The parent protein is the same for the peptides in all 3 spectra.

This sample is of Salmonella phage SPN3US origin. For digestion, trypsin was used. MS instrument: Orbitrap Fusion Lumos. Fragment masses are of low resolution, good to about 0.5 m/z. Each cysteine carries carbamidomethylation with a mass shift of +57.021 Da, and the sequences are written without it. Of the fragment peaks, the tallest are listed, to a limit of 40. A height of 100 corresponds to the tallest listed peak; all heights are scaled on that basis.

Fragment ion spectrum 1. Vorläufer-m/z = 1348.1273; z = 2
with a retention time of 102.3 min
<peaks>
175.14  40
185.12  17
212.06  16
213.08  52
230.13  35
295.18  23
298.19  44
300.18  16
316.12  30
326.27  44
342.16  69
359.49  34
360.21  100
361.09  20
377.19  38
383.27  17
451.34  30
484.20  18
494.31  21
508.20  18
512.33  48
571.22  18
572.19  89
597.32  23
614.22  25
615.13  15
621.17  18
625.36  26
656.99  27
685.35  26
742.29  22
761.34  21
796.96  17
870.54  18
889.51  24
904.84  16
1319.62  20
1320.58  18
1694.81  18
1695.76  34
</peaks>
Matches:
1. QTM[+15.9949]PDIGELPDYGPFEQFYLYR, 99%
Fragment matches: 175.14 y(1)+ | 451.34 y(3)+ | 614.22 y(4)+ | 761.34 y(5)+ | 889.51 y(6)+ | 1319.62 y(10)+ | 1694.81 y(13)+ | 904.84 y(14)++ | 230.13 b(2)+ | 377.19 b(3)+ | 597.32 y(4)-NH3+ | 212.06 b(2)-H2O+ | 213.08 b(2)-NH3+ | 360.21 b(3)-NH3+ | 571.22 b(5)-H2O+ | 572.19 b(5)-NH3+ | 685.35 b(6)-NH3+ | 742.29 b(7)-NH3+ | 361.09 b(3)-NH3+ isotope | 1320.58 y(10)+ isotope

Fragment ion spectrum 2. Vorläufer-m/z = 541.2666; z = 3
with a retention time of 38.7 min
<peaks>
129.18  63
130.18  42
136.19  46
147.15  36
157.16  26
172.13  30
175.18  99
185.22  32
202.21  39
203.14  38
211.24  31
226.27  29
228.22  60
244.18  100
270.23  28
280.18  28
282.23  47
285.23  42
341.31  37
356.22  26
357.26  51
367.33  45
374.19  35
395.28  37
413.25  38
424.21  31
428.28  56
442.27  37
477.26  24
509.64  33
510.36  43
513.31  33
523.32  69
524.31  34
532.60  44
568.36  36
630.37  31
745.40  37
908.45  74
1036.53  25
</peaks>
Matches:
1. DSNGIVQYDNSGKPK, 99%
Fragment matches: 147.15 y(1)+ | 244.18 y(2)+ | 630.37 y(6)+ | 745.40 y(7)+ | 908.45 y(8)+ | 1036.53 y(9)+ | 568.36 y(10)++ | 374.19 b(4)+ | 226.27 y(2)-H2O+ | 356.22 b(4)-H2O+ | 175.18 a(2)+ | 136.19 Imm-Y

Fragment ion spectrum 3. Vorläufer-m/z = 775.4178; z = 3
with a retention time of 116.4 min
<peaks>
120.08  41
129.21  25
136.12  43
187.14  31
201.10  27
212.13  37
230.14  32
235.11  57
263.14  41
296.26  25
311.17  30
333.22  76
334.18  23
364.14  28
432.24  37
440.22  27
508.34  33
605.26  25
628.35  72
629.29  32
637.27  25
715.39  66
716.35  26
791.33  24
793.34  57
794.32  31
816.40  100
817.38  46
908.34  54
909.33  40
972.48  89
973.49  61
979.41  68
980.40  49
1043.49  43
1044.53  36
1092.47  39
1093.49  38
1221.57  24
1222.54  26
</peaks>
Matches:
1. VYTLQWFETLAGVTSPVVWK, 99%
Fragment matches: 333.22 y(2)+ | 432.24 y(3)+ | 628.35 y(5)+ | 715.39 y(6)+ | 816.40 y(7)+ | 972.48 y(9)+ | 1043.49 y(10)+ | 263.14 b(2)+ | 364.14 b(3)+ | 605.26 b(5)+ | 791.33 b(6)+ | 129.21 y(1)-H2O+ | 235.11 a(2)+ | 120.08 Imm-F | 136.12 Imm-Y | 716.35 y(6)+ isotope | 817.38 y(7)+ isotope | 973.49 y(9)+ isotope | 1044.53 y(10)+ isotope

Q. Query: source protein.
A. Putative tail sheath protein (SPN3US_0256, G5DEZ9).

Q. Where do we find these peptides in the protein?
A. DSNGIVQYDNSGKPK (124-138), VYTLQWFETLAGVTSPVVWK (227-246), QTMPDIGELPDYGPFEQFYLYR (283-304).

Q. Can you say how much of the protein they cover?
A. 57/681 residues (8%).